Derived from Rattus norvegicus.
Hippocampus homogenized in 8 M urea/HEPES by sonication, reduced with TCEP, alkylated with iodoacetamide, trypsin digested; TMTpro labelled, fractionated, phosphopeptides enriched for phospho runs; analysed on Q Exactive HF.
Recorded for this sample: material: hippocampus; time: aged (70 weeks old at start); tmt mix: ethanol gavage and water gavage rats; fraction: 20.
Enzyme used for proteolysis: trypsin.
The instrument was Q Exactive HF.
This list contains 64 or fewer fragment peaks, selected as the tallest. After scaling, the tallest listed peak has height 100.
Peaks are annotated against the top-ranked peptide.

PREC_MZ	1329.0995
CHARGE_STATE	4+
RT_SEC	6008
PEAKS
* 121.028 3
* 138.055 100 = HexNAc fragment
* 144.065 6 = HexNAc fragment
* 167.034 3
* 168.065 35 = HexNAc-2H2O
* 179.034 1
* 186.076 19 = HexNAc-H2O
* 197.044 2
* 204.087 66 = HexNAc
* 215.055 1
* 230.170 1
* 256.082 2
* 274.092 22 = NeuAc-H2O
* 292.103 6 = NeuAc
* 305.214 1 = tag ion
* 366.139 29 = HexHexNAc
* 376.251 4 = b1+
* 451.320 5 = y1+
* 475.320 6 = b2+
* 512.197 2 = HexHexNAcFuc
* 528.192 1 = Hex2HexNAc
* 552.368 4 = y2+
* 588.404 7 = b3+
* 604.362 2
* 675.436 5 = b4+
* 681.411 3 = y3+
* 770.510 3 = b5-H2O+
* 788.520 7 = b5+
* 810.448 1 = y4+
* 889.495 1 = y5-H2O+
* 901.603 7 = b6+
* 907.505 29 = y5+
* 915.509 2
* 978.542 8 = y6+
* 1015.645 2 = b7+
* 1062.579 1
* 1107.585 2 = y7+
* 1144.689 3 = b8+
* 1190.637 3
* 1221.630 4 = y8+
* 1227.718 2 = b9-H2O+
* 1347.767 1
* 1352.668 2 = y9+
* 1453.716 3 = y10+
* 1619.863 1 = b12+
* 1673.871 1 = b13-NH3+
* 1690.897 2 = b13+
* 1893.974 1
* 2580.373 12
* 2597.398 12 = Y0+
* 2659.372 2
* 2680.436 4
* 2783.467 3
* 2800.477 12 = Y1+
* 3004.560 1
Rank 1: (+304.21)-AVISLLN(+2715.96)ETMNEAPEETK(+304.21), strong, 90%
Intensity explained: 90%
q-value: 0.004
Measured neutral mass: 5312.369 Da
Residues the ladder does not order: none